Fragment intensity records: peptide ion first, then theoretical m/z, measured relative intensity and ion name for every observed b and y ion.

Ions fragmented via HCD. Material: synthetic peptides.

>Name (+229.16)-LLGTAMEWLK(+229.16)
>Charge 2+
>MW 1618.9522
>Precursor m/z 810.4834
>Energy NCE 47
m/z & интенсивность & отнесение \\
343.254 & 999 & b1 \\
376.276 & 500 & y1 \\
456.338 & 450 & b2 \\
489.360 & 260 & y2 \\
513.360 & 280 & b3 \\
614.407 & 280 & b4 \\
675.439 & 140 & y3 \\
685.445 & 390 & b5 \\
804.482 & 40 & y4 \\
816.485 & 170 & b6 \\
935.522 & 30 & y5 \\
945.528 & 150 & b7 \\

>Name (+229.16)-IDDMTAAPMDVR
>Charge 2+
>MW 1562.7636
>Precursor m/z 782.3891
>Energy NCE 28
m/z & интенсивность & отнесение \\
175.119 & 70 & y1 \\
274.187 & 999 & y2 \\
343.254 & 70 & b1 \\
458.281 & 110 & b2 \\
573.308 & 210 & b3 \\
617.308 & 40 & y5 \\
688.345 & 20 & y6 \\
704.349 & 40 & b4 \\
759.382 & 20 & y7 \\
805.396 & 40 & b5 \\
860.429 & 20 & y8 \\
876.433 & 80 & b6 \\
947.471 & 190 & b7 \\
991.470 & 110 & y9 \\
1106.497 & 60 & y10 \\
1221.524 & 50 & y11 \\
1290.591 & 330 & b10 \\
1389.659 & 10 & b11 \\

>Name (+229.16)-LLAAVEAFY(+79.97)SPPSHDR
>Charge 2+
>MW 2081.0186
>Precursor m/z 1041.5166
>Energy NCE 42
m/z & интенсивность & отнесение \\
175.119 & 380 & y1 \\
290.146 & 90 & y2 \\
343.254 & 999 & b1 \\
427.205 & 110 & y3 \\
456.338 & 669 & b2 \\
514.237 & 40 & y4 \\
527.375 & 619 & b3 \\
598.413 & 559 & b4 \\
611.290 & 90 & y5 \\
697.481 & 200 & b5 \\
708.342 & 310 & y6 \\
778.332 & 50 & y13^2+ \\
795.374 & 80 & y7 \\
826.524 & 200 & b6 \\
897.561 & 150 & b7 \\
1044.629 & 50 & b8 \\
1256.510 & 50 & y10 \\
1484.621 & 20 & y12 \\

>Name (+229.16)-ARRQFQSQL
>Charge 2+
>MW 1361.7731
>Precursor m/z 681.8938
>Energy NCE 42
m/z & интенсивность & отнесение \\
260.160 & 127 & y2 \\
301.207 & 324 & b1 \\
347.193 & 141 & y3 \\
371.238 & 408 & b4^2+ \\
444.772 & 535 & b5^2+ \\
457.308 & 295 & b2 \\
508.801 & 464 & b6^2+ \\
531.794 & 169 & y8^2+ \\
552.317 & 999 & b7^2+ \\
616.346 & 859 & b8^2+ \\
888.537 & 127 & b5 \\
906.479 & 253 & y7 \\

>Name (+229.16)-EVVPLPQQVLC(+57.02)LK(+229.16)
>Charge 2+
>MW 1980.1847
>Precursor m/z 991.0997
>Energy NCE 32
m/z & интенсивность & отнесение \\
359.213 & 210 & b1 \\
376.276 & 130 & y1 \\
458.281 & 529 & b2 \\
489.360 & 70 & y2 \\
557.350 & 999 & b3 \\
607.860 & 150 & y8^2+ \\
649.390 & 160 & y3 \\
654.402 & 70 & b4 \\
664.402 & 10 & y9^2+ \\
712.928 & 70 & y10^2+ \\
762.474 & 190 & y4 \\
767.486 & 350 & b5 \\
861.543 & 70 & y5 \\
989.602 & 60 & y6 \\
992.598 & 30 & b7 \\
1117.660 & 20 & y7 \\
1120.656 & 30 & b8 \\
1214.713 & 440 & y8 \\
1219.725 & 40 & b9 \\
1327.797 & 40 & y9 \\
1332.809 & 30 & b10 \\
1424.850 & 649 & y10 \\
1492.839 & 20 & b11 \\
1523.918 & 80 & y11 \\
1605.924 & 20 & b12 \\
1622.986 & 40 & y12 \\

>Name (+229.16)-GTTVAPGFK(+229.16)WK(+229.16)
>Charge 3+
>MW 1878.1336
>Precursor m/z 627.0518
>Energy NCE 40
m/z & интенсивность & отнесение \\
287.192 & 140 & b1 \\
376.276 & 999 & y1 \\
388.239 & 140 & b2 \\
460.310 & 70 & y3^2+ \\
489.287 & 440 & b3 \\
533.844 & 60 & y4^2+ \\
562.355 & 400 & y2 \\
588.355 & 569 & b4 \\
610.881 & 470 & y6^2+ \\
646.400 & 220 & y7^2+ \\
659.393 & 729 & b5 \\
695.934 & 30 & y8^2+ \\
746.458 & 40 & y9^2+ \\
752.440 & 200 & b10^2+ \\
756.445 & 20 & b6 \\
796.982 & 30 & y10^2+ \\
813.467 & 80 & b7 \\
960.535 & 80 & b8 \\
1123.703 & 70 & y5 \\
1220.756 & 330 & y6 \\
1291.793 & 90 & y7 \\

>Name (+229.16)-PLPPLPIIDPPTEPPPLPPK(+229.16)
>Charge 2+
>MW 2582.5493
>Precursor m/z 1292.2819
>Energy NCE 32
m/z & интенсивность & отнесение \\
376.276 & 230 & y1 \\
440.307 & 480 & b2 \\
473.328 & 40 & y2 \\
537.360 & 40 & b3 \\
570.381 & 999 & y3 \\
699.913 & 40 & y11^2+ \\
747.497 & 280 & b5 \\
780.518 & 50 & y5 \\
877.571 & 130 & y6 \\
957.633 & 70 & b7 \\
974.624 & 559 & y7 \\
1070.718 & 80 & b8 \\
1072.632 & 110 & y18^2+ \\
1103.666 & 10 & y8 \\
1185.745 & 669 & b9 \\
1282.797 & 10 & b10 \\
1301.767 & 10 & y10 \\
1398.819 & 260 & y11 \\
1480.898 & 10 & b12 \\
1609.940 & 60 & b13 \\

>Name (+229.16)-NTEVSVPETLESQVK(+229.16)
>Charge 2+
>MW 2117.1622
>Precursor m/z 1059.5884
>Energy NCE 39
m/z & интенсивность & отнесение \\
344.213 & 330 & b1 \\
376.276 & 579 & y1 \\
445.261 & 200 & b2 \\
475.344 & 280 & y2 \\
574.303 & 809 & b3 \\
603.403 & 130 & y3 \\
673.372 & 569 & b4 \\
690.435 & 420 & y4 \\
760.404 & 999 & b5 \\
819.477 & 190 & y5 \\
859.472 & 589 & b6 \\
932.561 & 80 & y6 \\
1033.609 & 100 & y7 \\
1085.568 & 50 & b8 \\
1162.652 & 30 & y8 \\
1186.615 & 30 & b9 \\
1259.704 & 739 & y9 \\
1358.773 & 50 & y10 \\
1428.742 & 40 & b11 \\
1445.805 & 120 & y11 \\
1544.873 & 50 & y12 \\

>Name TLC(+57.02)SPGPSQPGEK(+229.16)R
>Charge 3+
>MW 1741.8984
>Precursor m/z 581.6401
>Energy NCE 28
m/z & интенсивность & отнесение \\
175.119 & 20 & y1 \\
215.139 & 140 & b2 \\
375.170 & 60 & b3 \\
408.250 & 20 & y5^2+ \\
462.202 & 40 & b4 \\
564.322 & 70 & y8^2+ \\
592.833 & 110 & y9^2+ \\
641.359 & 999 & y10^2+ \\
684.875 & 470 & y11^2+ \\
764.891 & 509 & y12^2+ \\

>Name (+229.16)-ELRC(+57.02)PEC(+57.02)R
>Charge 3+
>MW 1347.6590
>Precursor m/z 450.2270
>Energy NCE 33
m/z & интенсивность & отнесение \\
175.119 & 509 & y1 \\
281.126 & 160 & y4^2+ \\
314.703 & 500 & b3^2+ \\
335.150 & 809 & y2 \\
359.213 & 450 & b1 \\
361.141 & 110 & y5^2+ \\
394.718 & 340 & b4^2+ \\
443.244 & 70 & b5^2+ \\
464.192 & 90 & y3 \\
472.297 & 170 & b2 \\
495.734 & 819 & y7^2+ \\
507.766 & 999 & b6^2+ \\
561.245 & 919 & y4 \\
587.781 & 230 & b7^2+ \\
721.276 & 280 & y5 \\